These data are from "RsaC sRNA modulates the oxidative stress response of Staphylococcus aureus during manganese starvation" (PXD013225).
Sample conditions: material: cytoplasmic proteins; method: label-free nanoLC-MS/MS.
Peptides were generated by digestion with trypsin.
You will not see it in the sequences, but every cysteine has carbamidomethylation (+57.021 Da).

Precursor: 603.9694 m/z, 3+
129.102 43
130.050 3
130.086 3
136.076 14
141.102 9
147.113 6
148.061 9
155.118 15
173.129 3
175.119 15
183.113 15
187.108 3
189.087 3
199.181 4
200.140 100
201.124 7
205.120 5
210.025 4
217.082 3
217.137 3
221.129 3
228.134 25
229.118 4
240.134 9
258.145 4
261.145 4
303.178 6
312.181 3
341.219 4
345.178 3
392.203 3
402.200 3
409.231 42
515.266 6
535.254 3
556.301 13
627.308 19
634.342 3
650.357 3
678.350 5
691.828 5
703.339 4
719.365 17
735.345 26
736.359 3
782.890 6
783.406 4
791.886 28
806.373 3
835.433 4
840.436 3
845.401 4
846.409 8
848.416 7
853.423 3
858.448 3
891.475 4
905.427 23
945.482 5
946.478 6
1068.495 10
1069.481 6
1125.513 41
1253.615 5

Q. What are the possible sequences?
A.
  NIISEKGYGEYFPHR (confidence 0.99)

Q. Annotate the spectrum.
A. a2 (200.140), y3 (409.231), y9 (1125.513), y13^2 (791.886), y12^2 (735.345), b2 (228.134), y7 (905.427), y10^2 (627.308), y5 (719.365), internal IS-H2O (183.113), y1 (175.119), imm(Y) (136.076), y4 (556.301), y8 (1068.495), internal EK-H2O (240.134), internal IS (201.124), y10 (1253.615), y11^2 (691.828), y3^2 (205.120), b3 (341.219), internal EK (258.145), y3-NH3 (392.203), internal SEK (345.178), internal SE-CO (189.087), y2 (312.181), internal SE (217.082), internal SEKG (402.200), internal IS-CO (173.129)